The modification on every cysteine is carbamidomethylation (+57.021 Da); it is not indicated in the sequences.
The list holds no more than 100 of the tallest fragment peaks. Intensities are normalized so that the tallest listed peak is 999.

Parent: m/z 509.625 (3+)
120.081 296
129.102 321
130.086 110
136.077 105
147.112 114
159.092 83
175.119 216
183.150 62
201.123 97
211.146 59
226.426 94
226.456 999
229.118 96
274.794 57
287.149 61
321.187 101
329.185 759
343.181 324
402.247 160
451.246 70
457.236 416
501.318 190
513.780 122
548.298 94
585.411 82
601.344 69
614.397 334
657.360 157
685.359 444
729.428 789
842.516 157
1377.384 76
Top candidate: FRFPHIDLVVQR
Confidence in the match: very strong, 99%
PTMs: none | Molecular formula: C72H111N21O16 | Theoretical neutral mass: 1525.8518 Da | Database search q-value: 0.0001 | Protein match: Protein Niban 1 (NIBAN1, Q9BZQ8) | Position in protein: 427-438 | Protein's organism: Homo sapiens | Observed mass: 1525.853 Da | Order taken from the database: F1-F3, V10-Q11
Assigned peaks:
120.081  Imm-F
175.119  y1
201.123  ID-CO internal
229.118  ID internal
287.149  b2-NH3
343.181  b5^2
402.247  y3
451.246  b3
457.236  b7^2
501.318  y4
513.780  b8^2
548.298  b4
614.397  y5
657.360  a5
685.359  b5
729.428  y6
842.516  y7

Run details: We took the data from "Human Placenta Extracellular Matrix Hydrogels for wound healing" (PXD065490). Species: Homo sapiens. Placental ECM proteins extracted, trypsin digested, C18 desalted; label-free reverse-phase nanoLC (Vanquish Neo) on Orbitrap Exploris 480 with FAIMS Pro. Conditions of this sample: material: decellularized placental extracellular matrix. Digestion of the proteins employed trypsin. Spectra were acquired on Orbitrap Exploris 480.